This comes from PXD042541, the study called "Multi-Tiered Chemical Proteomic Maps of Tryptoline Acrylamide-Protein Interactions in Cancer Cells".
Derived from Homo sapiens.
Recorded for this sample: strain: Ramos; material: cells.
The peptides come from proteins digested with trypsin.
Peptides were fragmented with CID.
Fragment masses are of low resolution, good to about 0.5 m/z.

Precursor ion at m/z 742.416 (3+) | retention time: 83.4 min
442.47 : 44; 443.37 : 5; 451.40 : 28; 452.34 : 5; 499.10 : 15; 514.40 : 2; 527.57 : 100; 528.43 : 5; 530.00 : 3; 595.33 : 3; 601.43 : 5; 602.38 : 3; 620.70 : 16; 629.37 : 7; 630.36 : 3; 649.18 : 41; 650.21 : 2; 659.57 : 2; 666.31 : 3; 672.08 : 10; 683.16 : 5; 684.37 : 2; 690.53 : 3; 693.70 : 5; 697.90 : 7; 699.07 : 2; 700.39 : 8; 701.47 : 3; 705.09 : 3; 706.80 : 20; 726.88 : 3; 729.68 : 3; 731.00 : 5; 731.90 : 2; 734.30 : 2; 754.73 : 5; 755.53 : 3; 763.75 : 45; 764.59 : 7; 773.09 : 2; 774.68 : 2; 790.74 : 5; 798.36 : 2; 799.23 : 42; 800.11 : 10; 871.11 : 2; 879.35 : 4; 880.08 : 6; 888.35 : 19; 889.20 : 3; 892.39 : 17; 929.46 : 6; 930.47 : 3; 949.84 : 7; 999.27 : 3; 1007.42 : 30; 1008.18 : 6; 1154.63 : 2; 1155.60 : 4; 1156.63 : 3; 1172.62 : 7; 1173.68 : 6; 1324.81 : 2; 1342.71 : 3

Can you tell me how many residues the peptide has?
The peptide is 14 residues long.

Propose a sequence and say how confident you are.
IVDDWANDGWGLK(tmtpro)K(tmtpro), near certain

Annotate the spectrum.
442.47 [y2++] | 451.40 [y1] | 452.34 [y1 isotope] | 499.10 [y3++] | 527.57 [y4++] | 620.70 [y5++] | 629.37 [b5] | 630.36 [b5 isotope] | 649.18 [y6++] | 672.08 [b12++ or y12+++] | 700.39 [b6] | 701.47 [b6 isotope] | 706.80 [y7++] | 763.75 [y8++] | 799.23 [y9++] | 888.35 [b13++] | 892.39 [y10++] | 929.46 [b8] | 930.47 [b8 isotope] | 1007.42 [y12++] | 1172.62 [b10] | 1173.68 [b10 isotope] | 1342.71 [b12]

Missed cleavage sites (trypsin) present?
Cleavage did not occur after K13; the total is 1.

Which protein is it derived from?
Calnexin (CANX, P27824), residues 446 to 459.